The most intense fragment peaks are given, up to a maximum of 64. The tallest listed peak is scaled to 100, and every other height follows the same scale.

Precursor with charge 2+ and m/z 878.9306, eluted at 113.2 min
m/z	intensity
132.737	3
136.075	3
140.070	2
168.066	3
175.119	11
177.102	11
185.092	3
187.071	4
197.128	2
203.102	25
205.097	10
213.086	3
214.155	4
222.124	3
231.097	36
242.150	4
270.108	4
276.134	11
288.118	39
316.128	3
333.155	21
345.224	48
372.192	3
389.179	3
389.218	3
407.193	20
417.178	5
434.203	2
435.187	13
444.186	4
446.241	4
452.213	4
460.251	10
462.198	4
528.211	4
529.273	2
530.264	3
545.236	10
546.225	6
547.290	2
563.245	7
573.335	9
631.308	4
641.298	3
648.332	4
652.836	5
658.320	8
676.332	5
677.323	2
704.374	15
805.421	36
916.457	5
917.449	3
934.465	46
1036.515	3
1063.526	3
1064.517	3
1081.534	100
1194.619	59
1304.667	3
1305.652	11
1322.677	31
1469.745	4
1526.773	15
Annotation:
175.119 → y1
177.102 → int GF-CO
187.071 → int EG
203.102 → a2
205.097 → int GF
213.086 → b2-H2O
214.155 → int QL-CO
231.097 → b2
242.150 → int QL
270.108 → b3-H2O
276.134 → int FQ
288.118 → b3
333.155 → int GFQ
345.224 → y3
389.218 → int FQL
407.193 → a4
417.178 → b4-H2O
435.187 → b4
446.241 → int GFQL
460.251 → y4
462.198 → int EGFQ
545.236 → b5-H2O
563.245 → b5
573.335 → y5
648.332 → a6
652.836 → y11-H2O 2+
658.320 → b6-H2O
676.332 → b6
704.374 → y6
805.421 → y7
916.457 → y8-H2O
934.465 → y8
1063.526 → y9-H2O
1064.517 → y9-NH3
1081.534 → y9
1194.619 → y10
1304.667 → y11-H2O
1305.652 → y11-NH3
1322.677 → y11
1469.745 → y12
1526.773 → y13
Sequences that fit:
* TEGFQLFETMLDGLR: 0.99
Mods: none
Formula: C78H121N19O25S
Calculated mass: 1755.8502 Da
Error: -2.0 ppm
Share of listed intensity explained: 90%
Bond coverage: 12 of 14
Protein's organism: Paracoccus denitrificans
Observed mass: 1755.847 Da
Residues whose order the peaks leave open: T1-E2, G13-L14

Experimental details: The sample analysed here came from Paracoccus denitrificans SD1. Conditions of this sample: material: cells. Proteins were subjected to digestion with trypsin. Note that the data were acquired on Orbitrap Exploris 480 with HCD fragmentation.